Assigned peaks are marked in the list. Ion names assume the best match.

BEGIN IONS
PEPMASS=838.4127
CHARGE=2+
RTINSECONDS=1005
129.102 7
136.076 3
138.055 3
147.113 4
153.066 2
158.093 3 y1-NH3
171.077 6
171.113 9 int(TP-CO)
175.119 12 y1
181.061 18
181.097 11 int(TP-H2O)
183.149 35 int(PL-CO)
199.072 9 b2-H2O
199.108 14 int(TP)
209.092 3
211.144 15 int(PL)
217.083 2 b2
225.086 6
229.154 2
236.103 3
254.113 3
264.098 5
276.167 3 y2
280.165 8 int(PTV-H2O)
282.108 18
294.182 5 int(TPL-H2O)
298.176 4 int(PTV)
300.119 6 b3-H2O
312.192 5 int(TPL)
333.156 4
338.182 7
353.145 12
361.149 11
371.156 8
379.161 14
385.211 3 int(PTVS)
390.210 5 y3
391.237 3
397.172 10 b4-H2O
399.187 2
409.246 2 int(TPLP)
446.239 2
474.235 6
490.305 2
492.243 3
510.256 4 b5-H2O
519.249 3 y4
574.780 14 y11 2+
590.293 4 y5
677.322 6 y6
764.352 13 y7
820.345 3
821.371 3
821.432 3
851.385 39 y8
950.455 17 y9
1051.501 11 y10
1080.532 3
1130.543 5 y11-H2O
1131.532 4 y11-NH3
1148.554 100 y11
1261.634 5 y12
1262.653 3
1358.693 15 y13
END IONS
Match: (+42.01)-SSTPLPTVSSSAENTR
P(correct): 0.85
Elemental formula: C68H114N20O29; Precursor error: +2.9 ppm; Intensity explained: 70%; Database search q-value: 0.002; Protein match: Lamina-associated polypeptide 2, isoforms alpha/zeta (Tmpo, Q61033); Taxon: Mus musculus; Observed mass: 1674.811 Da; Order not fixed by the main ion series: S1-S2

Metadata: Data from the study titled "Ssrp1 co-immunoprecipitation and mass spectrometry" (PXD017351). Biological source: Mus musculus. Sample details: strain: E14 embryonic stem cells; material: cells; treatment: bait: 3HA-Ssrp1; extract: anti-HA immunoprecipitation. Cleavage enzyme: trypsin. Acquired on Q Exactive with HCD.